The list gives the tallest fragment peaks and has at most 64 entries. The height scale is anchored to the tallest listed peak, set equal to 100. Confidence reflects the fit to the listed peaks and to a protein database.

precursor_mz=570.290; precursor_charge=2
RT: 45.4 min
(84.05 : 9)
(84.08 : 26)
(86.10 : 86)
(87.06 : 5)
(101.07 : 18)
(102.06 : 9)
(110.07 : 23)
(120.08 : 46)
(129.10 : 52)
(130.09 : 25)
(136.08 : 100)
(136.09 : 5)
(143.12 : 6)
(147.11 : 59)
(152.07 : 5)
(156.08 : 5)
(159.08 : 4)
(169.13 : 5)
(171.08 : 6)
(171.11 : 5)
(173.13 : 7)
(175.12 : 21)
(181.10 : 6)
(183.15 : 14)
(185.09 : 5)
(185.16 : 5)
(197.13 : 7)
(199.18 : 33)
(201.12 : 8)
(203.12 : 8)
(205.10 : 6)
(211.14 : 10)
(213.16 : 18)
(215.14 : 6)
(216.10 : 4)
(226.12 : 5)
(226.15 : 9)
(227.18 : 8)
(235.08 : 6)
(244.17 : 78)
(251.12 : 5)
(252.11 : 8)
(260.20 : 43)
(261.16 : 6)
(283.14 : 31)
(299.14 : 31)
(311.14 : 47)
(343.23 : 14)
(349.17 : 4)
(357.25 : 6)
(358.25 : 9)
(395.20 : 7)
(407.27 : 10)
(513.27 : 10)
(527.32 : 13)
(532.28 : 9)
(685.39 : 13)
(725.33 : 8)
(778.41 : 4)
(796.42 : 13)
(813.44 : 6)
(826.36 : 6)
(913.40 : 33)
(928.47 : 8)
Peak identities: 84.05 immonium E-H2O, 86.10 immonium L/I, 87.06 immonium N, 102.06 immonium E, 136.08 immonium Y, 175.12 y1, 199.18 a2, 227.18 b2, 311.14 y5-NH3 2+, 395.20 y3, 725.33 y6, 826.36 y7, 913.40 y8
Assignment: LLSTSNEYGR - about even, 55% or ITVTGGDTYGR - about even, 45%

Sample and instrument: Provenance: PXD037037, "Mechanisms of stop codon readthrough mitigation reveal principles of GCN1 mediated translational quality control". The study's record names Caenorhabditis elegans and Homo sapiens. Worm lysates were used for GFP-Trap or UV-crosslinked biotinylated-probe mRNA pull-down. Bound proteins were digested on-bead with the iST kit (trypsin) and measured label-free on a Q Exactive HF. The digestion used trypsin. Fragmentation: HCD; instrument: Q Exactive HF.